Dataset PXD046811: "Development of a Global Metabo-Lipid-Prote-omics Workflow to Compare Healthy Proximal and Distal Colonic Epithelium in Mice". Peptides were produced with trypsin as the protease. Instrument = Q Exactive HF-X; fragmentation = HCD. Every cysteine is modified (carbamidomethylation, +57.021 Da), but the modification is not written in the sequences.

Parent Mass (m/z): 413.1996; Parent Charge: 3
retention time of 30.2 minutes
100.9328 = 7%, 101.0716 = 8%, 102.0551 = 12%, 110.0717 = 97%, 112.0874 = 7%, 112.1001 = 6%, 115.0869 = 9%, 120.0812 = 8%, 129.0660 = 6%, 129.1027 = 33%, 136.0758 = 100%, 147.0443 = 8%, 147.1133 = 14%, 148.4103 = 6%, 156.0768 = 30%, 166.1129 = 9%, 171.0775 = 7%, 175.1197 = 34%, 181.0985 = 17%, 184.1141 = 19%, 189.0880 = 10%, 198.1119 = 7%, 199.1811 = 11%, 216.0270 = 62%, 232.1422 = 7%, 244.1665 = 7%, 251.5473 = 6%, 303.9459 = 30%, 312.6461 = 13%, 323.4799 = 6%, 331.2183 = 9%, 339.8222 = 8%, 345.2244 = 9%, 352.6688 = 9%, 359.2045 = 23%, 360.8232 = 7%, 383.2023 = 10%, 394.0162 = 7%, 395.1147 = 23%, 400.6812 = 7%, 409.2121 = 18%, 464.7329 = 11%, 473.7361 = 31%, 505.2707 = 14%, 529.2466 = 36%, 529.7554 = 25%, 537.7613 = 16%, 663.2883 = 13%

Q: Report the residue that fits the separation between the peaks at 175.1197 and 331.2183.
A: The two peaks differ by 156.0986; this matches arginine (R), residue mass 156.1011.

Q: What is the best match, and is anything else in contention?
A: YQEIEEDRR (99%)

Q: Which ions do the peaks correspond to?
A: 136.0758 Imm-Y | 529.2466 y8-NH3++ | 175.1197 y1 | 473.7361 y7++ | 409.2121 y6++ | 537.7613 y8++ | 663.2883 b5 | 102.0551 Imm-E | 464.7329 y7-H2O++ | 352.6688 y5++ | 331.2183 y2 | 166.1129 y2++ | 101.0716 Imm-Q | 112.0874 Imm-R-NH3

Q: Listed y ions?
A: y1, y2, y5, y6, y7 and y8.

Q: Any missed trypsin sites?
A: 1: after R8.

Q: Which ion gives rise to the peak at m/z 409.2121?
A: Assignment for m/z 409.2121: y6++, i.e. the last 6 residues (IEEDRR), charge 2+.